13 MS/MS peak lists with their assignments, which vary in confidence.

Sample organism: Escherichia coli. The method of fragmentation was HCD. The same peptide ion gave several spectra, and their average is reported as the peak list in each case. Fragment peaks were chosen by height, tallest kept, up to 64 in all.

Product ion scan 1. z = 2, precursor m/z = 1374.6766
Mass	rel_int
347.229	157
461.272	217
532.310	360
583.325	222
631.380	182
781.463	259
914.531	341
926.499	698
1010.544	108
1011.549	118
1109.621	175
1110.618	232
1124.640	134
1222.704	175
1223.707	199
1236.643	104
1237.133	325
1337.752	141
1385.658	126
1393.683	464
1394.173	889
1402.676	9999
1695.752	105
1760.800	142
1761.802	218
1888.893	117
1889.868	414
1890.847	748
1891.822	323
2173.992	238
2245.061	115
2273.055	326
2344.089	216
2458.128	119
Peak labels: 347.229 = y3 +TVK, 461.272 = y4 +N, 532.310 = y5 +A, 631.380 = y6 +V, 914.531 = y9 +PSV, 1010.544 = b9, 1109.621 = b10 +V, 1222.704 = b11 +L, 1011.549 = b9 isotope, 1110.618 = b10 isotope, 1223.707 = b11 isotope
Candidate: AMEAPLRQIVLNC[Phospho]GEEPSVVANTVK 90%
Formula: C114H195N32O40PS2; Calculated monoisotopic mass: 2747.3387 Da; Matched intensity: 12%; Protein: Chaperonin GroEL (groEL, P0A6F5); Taxon: Escherichia coli; Stretches of unproven order: A1-I9, N12-E16, P17-V19, T23-K25

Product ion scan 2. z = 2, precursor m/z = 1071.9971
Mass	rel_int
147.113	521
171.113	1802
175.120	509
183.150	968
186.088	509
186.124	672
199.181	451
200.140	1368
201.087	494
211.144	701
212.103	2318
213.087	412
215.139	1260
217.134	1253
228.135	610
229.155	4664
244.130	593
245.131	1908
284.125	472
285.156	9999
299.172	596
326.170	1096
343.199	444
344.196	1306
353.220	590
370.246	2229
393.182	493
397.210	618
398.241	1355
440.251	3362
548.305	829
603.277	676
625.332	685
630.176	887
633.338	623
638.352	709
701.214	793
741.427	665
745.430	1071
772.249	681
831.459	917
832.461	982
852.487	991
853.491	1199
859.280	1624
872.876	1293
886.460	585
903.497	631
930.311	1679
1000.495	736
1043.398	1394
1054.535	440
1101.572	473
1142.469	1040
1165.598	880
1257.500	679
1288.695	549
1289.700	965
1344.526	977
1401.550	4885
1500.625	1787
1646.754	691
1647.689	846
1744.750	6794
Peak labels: 147.113 = y1 +K, 171.113 = b2 +VA, 285.156 = b3 +N, 398.241 = b4 +L, 741.427 = b7 +PFV, 244.130 = y2-H2O, 625.332 = b6-NH3, 370.246 = a4
Candidate: VANLPFVGSDVLASAAC[Cysteinyl]M[Oxidation]DK 90%
Formula: C90H147N23O31S3; Calculated monoisotopic mass: 2141.9795 Da; Matched intensity: 21%; Protein: D-alanine--D-alanine ligase A (ddlA, P0A6J8); Taxon: Escherichia coli; Stretches of unproven order: V1-A2, P5-V7, G8-D19

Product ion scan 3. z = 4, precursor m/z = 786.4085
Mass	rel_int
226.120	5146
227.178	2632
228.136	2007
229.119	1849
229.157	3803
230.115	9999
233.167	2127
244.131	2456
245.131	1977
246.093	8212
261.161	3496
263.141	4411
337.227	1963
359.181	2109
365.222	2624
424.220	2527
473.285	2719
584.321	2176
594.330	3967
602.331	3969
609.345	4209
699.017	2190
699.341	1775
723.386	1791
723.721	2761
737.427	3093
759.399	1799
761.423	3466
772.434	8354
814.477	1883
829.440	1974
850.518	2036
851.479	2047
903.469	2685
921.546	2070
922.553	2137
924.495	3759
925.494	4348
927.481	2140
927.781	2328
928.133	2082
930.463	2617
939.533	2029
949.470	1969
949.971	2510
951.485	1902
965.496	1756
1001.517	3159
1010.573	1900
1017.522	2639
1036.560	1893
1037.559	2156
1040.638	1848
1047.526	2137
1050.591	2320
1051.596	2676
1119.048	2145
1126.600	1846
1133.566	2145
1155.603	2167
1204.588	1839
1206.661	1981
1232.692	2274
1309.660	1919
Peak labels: 473.285 = y4, 602.331 = y5 +E, 772.434 = y7 +GL, 903.469 = y8 +M, 1017.522 = y9 +N, 246.093 = b2 +MN, 359.181 = b3 +L, 584.321 = y5-H2O, 927.481 = b8-NH3
Candidate: MNLTELKNT[Acetyl]PVSELITLGENMGLENLAR 90%
Formula: C134H228N36O46S2; Calculated monoisotopic mass: 3141.6050 Da; Matched intensity: 20%; Protein: Transcription termination factor Rho (rho, P0AG30); Taxon: Escherichia coli; Stretches of unproven order: M1-N2, T4-E19, G22-L23, N25-R28

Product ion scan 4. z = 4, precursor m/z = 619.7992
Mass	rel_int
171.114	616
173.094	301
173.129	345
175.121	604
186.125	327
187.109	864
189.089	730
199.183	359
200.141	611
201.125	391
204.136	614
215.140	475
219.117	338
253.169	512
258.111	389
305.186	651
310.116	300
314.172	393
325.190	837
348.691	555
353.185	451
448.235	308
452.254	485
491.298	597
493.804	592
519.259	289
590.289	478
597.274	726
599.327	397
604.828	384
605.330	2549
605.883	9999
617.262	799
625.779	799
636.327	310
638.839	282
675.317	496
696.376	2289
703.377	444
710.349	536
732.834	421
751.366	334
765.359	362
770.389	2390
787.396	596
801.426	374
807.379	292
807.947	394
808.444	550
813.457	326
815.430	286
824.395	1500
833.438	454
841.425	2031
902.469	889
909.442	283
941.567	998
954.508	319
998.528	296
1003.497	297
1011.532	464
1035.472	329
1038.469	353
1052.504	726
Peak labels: 204.136 = y2 +GK, 305.186 = y3 +T, 452.254 = y4 +F, 599.327 = y5 +F, 696.376 = y6 +P, 348.691 = y6^2+, 833.438 = y7 +H, 189.089 = b2 +ST, 597.274 = b6, 710.349 = b7 +L, 824.395 = b8 +N, 1052.504 = b10 +LD, 186.125 = y2-H2O, 187.109 = y2-NH3, 815.430 = y7-H2O, 807.379 = b8-NH3, 1035.472 = b10-NH3, 310.116 = GHD internal
Candidate: STVGHDLNLDVCSK[Methyl]C[Carbamidomethyl]HPFFTGK 65%; else STVGHDLNLD[Methyl]VCSKC[Carbamidomethyl]HPFFTGK 35%
The site of the modification is ambiguous.
Protein: Large ribosomal subunit protein bL31 (rpmE, P0A7M9); Taxon: Escherichia coli

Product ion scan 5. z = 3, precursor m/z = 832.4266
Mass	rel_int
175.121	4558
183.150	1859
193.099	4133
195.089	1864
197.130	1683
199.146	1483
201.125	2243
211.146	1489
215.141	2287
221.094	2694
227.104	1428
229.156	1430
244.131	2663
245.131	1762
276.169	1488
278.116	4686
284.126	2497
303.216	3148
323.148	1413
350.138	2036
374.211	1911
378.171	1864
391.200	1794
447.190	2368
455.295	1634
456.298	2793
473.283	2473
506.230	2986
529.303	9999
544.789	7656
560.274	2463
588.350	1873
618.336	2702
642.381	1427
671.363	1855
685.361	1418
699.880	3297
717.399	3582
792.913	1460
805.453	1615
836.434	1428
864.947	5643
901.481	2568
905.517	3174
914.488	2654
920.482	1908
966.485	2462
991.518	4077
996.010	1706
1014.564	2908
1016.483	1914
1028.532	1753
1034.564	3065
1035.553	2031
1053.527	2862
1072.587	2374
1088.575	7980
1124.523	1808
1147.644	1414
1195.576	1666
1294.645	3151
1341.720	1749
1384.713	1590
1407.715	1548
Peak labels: 175.121 = y1 +R, 456.298 = y4 +PAI, 901.481 = y8, 1014.564 = y9 +L, 1341.720 = y12 +PMV, 671.363 = y12^2+, 699.880 = y13^2+ +G, 792.913 = y14^2+ +W, 836.434 = y15^2+ +S, 864.947 = y16^2+ +G, 914.488 = y17^2+ +V, 996.010 = y18^2+ +Y, 1053.527 = y19^2+ +D, 244.131 = VGS internal, 378.171 = DYV internal
Candidate: A[Trimethyl]YIDYVGSWGPMVLGHNHPAIR 99%
Formula: C116H171N31O29S; Calculated monoisotopic mass: 2494.2580 Da; Matched intensity: 24%; Protein: Glutamate-1-semialdehyde 2,1-aminomutase (hemL, P23893); Taxon: Escherichia coli; Stretches of unproven order: A1-I3, P11-V13, G15-H18, P19-I21

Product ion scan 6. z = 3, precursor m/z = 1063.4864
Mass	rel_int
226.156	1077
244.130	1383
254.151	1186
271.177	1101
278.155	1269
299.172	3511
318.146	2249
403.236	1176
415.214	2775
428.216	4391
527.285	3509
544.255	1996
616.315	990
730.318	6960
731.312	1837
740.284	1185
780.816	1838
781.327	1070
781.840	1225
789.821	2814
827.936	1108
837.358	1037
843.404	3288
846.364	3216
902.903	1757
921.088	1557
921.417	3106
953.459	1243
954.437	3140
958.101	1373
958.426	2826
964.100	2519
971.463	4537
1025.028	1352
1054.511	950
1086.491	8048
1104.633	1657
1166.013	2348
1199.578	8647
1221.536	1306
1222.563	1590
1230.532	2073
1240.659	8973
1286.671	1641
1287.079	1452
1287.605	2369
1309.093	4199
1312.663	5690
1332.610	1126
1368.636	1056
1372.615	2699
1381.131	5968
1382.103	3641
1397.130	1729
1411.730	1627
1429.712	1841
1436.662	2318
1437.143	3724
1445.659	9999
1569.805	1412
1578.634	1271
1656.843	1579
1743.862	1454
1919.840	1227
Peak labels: 278.155 = y2 +MK, 415.214 = y3 +H, 544.255 = y4 +E, 730.318 = y6 +GE, 843.404 = y7 +L, 971.463 = y8 +Q, 1086.491 = y9 +D, 1199.578 = y10 +L, 1312.663 = y11 +I, 1411.730 = y12 +V, 1569.805 = y14 +GT, 1656.843 = y15 +S, 1743.862 = y16 +S, 1230.532 = y20^2+, 1287.079 = y21^2+ +L, 1397.130 = y23^2+ +GY, 1445.659 = y24^2+ +P, 964.100 = y24^3+, 299.172 = b3 +ANL, 616.315 = b6 +PGY, 953.459 = y8-H2O, 954.437 = y8-NH3, 1436.662 = y24-H2O^2+, 1437.143 = y24-NH3^2+, 271.177 = a3, 318.146 = PGY internal, 428.216 = QLGE internal, 731.312 = y6 isotope
Candidate: ANLPGYLGNC[Glutathione]HSSGTVILDQLGEEHMK 99%
Formula: C133H210N38O47S3; Calculated monoisotopic mass: 3187.4373 Da; Matched intensity: 54%; Protein: Phosphopentomutase (deoB, P0A6K6); Taxon: Escherichia coli; Stretches of unproven order: A1-L3, G5-Y6, G8-H11, G14-T15, G22-E23, M26-K27

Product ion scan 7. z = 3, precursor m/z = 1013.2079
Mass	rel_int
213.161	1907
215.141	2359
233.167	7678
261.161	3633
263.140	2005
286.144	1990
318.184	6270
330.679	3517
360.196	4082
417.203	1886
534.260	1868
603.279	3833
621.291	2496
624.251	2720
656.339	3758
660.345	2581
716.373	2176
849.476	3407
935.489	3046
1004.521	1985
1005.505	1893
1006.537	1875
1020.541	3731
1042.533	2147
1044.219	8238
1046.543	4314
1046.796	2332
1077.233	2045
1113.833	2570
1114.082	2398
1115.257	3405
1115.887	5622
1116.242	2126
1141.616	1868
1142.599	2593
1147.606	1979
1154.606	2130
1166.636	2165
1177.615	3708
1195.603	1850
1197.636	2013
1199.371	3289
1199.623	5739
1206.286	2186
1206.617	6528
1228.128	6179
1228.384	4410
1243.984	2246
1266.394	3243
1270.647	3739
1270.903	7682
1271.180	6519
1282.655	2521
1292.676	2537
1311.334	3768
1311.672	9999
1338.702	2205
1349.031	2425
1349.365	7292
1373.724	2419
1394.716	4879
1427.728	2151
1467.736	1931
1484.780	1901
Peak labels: 656.339 = y6, 1166.636 = y11, 1338.702 = y13 +GD, 1467.736 = y14 +E, 1197.636 = y23^2+, 1004.521 = y19-H2O^2+, 1282.655 = y25-H2O^2+, 1311.672 = b13-H2O
Candidate: [Propionamide]-AALESTLAAITESLKEGDAVQLVGFGTFK 60%

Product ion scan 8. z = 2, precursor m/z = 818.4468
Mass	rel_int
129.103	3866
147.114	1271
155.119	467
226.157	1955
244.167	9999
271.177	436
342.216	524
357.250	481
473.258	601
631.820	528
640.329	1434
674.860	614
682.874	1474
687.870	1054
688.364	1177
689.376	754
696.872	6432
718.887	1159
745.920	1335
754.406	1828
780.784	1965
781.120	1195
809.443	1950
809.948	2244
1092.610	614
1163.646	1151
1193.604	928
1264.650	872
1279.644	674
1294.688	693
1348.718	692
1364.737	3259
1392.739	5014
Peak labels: 147.114 = y1 +K, 244.167 = y2 +P, 357.250 = y3 +I, 1092.610 = y9, 1163.646 = y10 +A, 1294.688 = y11 +M, 718.887 = y13^2+ +AA, 754.406 = y14^2+ +A, 271.177 = b3 +KAA, 342.216 = b4 +A, 473.258 = b5 +M, 1279.644 = b12, 640.329 = b12^2+, 1392.739 = b13 +I, 696.872 = b13^2+, 129.103 = y1-H2O, 226.157 = y2-H2O, 674.860 = y12-NH3^2+, 631.820 = b12-NH3^2+, 687.870 = b13-H2O^2+, 688.364 = b13-NH3^2+, 1364.737 = a13, 809.443 = prec-H2O^2+, 809.948 = prec-H2O^2+ isotope
Candidate: KAAAMANKELQTIPK, carrying a sodium ion in place of a proton (+21.982 Da) at an undetermined site 99%
Protein: Aspartate ammonia-lyase (aspA, P0AC38); Taxon: Escherichia coli

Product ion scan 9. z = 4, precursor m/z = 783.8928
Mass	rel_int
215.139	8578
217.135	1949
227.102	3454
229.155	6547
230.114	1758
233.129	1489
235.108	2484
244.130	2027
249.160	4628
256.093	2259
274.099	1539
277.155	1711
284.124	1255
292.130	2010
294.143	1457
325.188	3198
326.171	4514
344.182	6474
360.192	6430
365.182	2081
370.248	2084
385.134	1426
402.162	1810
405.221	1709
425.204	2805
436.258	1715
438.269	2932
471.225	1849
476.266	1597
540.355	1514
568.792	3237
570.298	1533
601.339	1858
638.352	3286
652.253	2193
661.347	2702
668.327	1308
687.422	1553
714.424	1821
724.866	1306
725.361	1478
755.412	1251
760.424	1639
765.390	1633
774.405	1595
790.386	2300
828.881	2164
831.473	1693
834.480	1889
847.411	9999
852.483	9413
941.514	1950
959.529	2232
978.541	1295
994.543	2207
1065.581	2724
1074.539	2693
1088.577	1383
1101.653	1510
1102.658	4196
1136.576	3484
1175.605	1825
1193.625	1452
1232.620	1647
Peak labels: 476.266 = y4, 661.347 = y6 +NA, 790.386 = y7 +E, 847.411 = y8 +G, 1074.539 = y11 +GGI, 1232.620 = y24^2+, 277.155 = b2 +YI, 249.160 = a2
Candidate: YIGAYTALMDGRLDAVVF[Deamidated]TGGIGENAAMVR 90%
Formula: C138H218N36O43S2; Calculated monoisotopic mass: 3131.5420 Da; Matched intensity: 16%; Protein: Acetate kinase (ackA, P0A6A3); Taxon: Escherichia coli; Stretches of unproven order: Y1-I2, G3-T6, A7-T19, G20-I22, N25-A26, A27-R30

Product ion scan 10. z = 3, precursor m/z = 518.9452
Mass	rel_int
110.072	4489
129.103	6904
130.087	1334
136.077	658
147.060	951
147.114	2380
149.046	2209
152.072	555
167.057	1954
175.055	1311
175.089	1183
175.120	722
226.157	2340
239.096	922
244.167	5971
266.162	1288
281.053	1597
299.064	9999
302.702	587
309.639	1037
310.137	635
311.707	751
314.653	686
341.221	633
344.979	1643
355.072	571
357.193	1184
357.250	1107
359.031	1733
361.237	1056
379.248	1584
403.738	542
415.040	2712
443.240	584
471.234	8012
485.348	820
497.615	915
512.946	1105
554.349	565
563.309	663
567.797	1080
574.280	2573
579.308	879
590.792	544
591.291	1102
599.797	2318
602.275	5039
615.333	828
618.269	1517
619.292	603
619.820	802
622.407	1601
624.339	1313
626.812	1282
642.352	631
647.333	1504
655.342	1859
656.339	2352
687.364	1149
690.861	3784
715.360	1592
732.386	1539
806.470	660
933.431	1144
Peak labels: 147.114 = y1 +K, 244.167 = y2 +P, 357.250 = y3 +L, 485.348 = y4 +K, 622.407 = y5 +H, 311.707 = y5^2+, 357.193 = b3 +RAE, 471.234 = b4 +N, 602.275 = b5 +M, 715.360 = b6 +L, 933.431 = b7 +W[Dioxidation], 599.797 = b9^2+ +HK, 656.339 = b10^2+ +L, 129.103 = y1-H2O, 130.087 = y1-NH3, 226.157 = y2-H2O, 655.342 = y10-H2O^2+, 690.861 = y11-H2O^2+, 590.792 = b9-H2O^2+, 647.333 = b10-H2O^2+, 443.240 = a4, 574.280 = a5, 687.364 = a6, 512.946 = prec-H2O^3+, 266.162 = HK internal, 379.248 = HKL internal, 110.072 = H immonium
Candidate: RAENMLW[Dioxidation]HKLPK 99%
Formula: C69H111N21O18S; Calculated monoisotopic mass: 1553.8137 Da; Matched intensity: 57%; Protein: Bifunctional aldehyde-alcohol dehydrogenase AdhE (adhE, P0A9Q7); Taxon: Escherichia coli; Stretches of unproven order: R1-E3

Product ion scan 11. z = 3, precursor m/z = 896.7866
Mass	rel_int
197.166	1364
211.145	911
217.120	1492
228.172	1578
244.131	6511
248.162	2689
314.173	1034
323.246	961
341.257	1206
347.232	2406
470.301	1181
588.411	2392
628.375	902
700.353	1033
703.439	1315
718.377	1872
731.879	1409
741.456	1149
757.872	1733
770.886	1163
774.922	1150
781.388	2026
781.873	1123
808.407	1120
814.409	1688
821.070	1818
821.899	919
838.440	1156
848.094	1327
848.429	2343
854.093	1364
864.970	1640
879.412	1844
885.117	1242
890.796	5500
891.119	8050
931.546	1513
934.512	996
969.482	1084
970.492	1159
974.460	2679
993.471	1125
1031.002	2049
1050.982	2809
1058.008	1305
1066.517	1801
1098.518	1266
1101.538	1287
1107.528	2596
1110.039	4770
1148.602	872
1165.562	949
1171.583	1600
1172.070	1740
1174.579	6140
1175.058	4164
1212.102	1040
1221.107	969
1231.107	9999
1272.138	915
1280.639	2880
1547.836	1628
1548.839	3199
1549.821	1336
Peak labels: 248.162 = y2 +TK, 347.232 = y3 +V, 588.411 = y5 +LK, 703.439 = y6 +D, 931.546 = y8 +ID, 770.886 = y14^2+, 974.460 = y18^2+, 1031.002 = y19^2+ +I, 1066.517 = y20^2+ +A, 1110.039 = y21^2+ +S, 1231.107 = y23^2+ +LE, 821.070 = y23^3+, 1280.639 = y24^2+ +V, 854.093 = y24^3+, 228.172 = b2 +KV, 341.257 = b3 +L, 470.301 = b4 +E, 628.375 = b6 +SA, 741.456 = b7 +I, 1148.602 = b11, 700.353 = b13^2+ +HN, 757.872 = b14^2+ +D, 821.899 = b16^2+ +GA, 879.412 = b17^2+ +D, 993.471 = b19^2+ +ID, 1050.982 = b20^2+ +D, 1107.528 = b21^2+ +L, 1171.583 = b22^2+ +K, 1221.107 = b23^2+ +V, 1058.008 = y20-NH3^2+, 1165.562 = y22-H2O^2+, 211.145 = b2-NH3, 323.246 = b3-H2O, 1098.518 = b21-H2O^2+, 1212.102 = b23-H2O^2+, 890.796 = prec-H2O^3+, 891.119 = prec-NH3^3+, 1172.070 = b22^2+ isotope
Candidate: KVLESAIANAEHNDGADIDDLKVTK with a sodium ion in place of a proton (+21.982 Da); the site is not settled 99%
Protein: Large ribosomal subunit protein uL22 (rplV, P61175); Taxon: Escherichia coli

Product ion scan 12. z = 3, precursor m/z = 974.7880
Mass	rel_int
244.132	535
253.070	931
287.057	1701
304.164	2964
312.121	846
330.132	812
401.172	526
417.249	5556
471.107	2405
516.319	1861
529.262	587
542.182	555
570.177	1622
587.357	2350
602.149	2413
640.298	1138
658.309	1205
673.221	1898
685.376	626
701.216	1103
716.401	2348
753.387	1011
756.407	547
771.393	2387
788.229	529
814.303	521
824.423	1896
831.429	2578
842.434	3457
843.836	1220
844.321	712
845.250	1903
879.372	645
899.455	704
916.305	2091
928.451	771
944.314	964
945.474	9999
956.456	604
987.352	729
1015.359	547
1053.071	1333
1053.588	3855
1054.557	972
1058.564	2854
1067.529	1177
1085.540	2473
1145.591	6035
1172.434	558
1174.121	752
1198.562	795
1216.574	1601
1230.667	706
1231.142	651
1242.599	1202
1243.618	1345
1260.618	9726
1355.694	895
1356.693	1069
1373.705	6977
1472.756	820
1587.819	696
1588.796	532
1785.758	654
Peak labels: 304.164 = y2 +ER, 417.249 = y3 +I, 516.319 = y4 +V, 587.357 = y5 +A, 716.401 = y6 +E, 831.429 = y7 +D, 945.474 = y8 +N, 1058.564 = y9 +I, 1145.591 = y10 +S, 1260.618 = y11 +D, 1373.705 = y12 +L, 330.132 = b3 +EAE, 401.172 = b4 +A, 529.262 = b5 +K, 658.309 = b6 +E, 771.393 = b7 +L, 842.434 = b8 +A, 899.455 = b9 +G, 1085.540 = b10 +W, 928.451 = y8-NH3, 1242.599 = y11-H2O, 1355.694 = y12-H2O, 312.121 = b3-H2O, 640.298 = b6-H2O, 753.387 = b7-H2O, 824.423 = b8-H2O, 1067.529 = b10-H2O, 1243.618 = y11-H2O isotope, 1356.693 = y12-H2O isotope
Candidate: EAEAKELAGWM[Oxidation]CDVLDSINDEAVIER 99%
Formula: C123H196N32O46S2; Calculated monoisotopic mass: 2921.3423 Da; Matched intensity: 66%; Protein: Serine hydroxymethyltransferase (glyA, P0A825); Taxon: Escherichia coli; Stretches of unproven order: E1-E3, M11-V14, E25-R26

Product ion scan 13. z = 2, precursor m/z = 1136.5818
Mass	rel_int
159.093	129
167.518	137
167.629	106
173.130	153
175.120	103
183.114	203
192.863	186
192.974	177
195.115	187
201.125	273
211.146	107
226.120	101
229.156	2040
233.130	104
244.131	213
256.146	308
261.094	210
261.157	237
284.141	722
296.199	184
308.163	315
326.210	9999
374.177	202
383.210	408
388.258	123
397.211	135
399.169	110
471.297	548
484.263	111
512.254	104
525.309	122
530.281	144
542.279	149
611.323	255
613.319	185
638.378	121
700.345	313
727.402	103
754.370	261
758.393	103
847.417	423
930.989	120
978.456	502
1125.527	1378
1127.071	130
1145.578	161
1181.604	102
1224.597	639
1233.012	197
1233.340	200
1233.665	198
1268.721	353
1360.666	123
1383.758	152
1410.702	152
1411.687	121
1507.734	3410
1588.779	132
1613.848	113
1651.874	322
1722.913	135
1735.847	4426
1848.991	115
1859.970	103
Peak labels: 388.258 = y4, 1268.721 = y12, 1383.758 = y13 +D, 261.094 = b2 +EM, 374.177 = b3 +L, 229.156 = y2-NH3
Candidate: EMLIAD[Methylthio]GIDPNELLNSLAAVK 90%
Formula: C98H166N24O33S2; Calculated monoisotopic mass: 2271.1491 Da; Matched intensity: 9%; Protein: DNA-binding protein H-NS (hns, P0ACF8); Taxon: Escherichia coli; Stretches of unproven order: E1-M2, I4-I8, P10-L17, A18-K21